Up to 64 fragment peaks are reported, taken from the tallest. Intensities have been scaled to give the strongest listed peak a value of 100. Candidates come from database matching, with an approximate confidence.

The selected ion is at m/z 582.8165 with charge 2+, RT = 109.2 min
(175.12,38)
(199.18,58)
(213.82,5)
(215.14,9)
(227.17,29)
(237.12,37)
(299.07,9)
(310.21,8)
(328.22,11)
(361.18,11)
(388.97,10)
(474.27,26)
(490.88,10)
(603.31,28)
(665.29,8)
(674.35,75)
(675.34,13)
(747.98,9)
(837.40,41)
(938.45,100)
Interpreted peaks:
mz,ion
175.12,y1+ +R
361.18,y3+ +AD
474.27,y4+ +L
603.31,y5+ +E
674.35,y6+ +A
837.40,y7+ +Y
938.45,y8+ +T
227.17,b2+ +LL
328.22,b3+ +T
310.21,b3-H2O+
199.18,a2+
215.14,internal LT
Likeliest peptide: LLTYAELADR
Assignment confidence: 99%
Mods: none
Bond coverage: 7 of 9
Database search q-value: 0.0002
Measured neutral mass: 1163.618 Da
Order taken from the database: A8-D9

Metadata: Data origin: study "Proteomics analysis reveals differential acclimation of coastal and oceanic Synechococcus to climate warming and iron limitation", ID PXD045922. Sample details: organism: Synechococcus sp; material: cells; medium: Aquil synthetic seawater. Protease for the digest: trypsin. For these measurements the instrument was Q Exactive.